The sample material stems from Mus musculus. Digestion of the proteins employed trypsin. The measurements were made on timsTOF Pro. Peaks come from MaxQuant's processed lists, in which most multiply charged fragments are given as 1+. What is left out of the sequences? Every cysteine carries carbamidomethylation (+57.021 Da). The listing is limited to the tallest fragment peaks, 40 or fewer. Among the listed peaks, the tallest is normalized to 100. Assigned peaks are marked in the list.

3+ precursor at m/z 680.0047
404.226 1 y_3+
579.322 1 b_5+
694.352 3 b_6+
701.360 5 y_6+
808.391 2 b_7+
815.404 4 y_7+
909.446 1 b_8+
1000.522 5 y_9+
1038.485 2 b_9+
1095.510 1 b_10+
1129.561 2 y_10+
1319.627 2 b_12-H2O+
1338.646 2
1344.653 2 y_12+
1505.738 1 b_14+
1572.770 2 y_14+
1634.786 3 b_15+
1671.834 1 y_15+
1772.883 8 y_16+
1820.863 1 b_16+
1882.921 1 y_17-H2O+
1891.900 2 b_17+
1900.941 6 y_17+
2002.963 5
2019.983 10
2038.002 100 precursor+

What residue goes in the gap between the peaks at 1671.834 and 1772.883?
A gap of 101.049 fits threonine (T), residue mass 101.048.

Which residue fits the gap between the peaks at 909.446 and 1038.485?
Measured gap 129.039 versus residue mass 129.043: a match to glutamate (E).

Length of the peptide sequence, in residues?
The peptide has 18 residues.

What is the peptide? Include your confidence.
HQTVLDNTEGKNPAEWAK 99%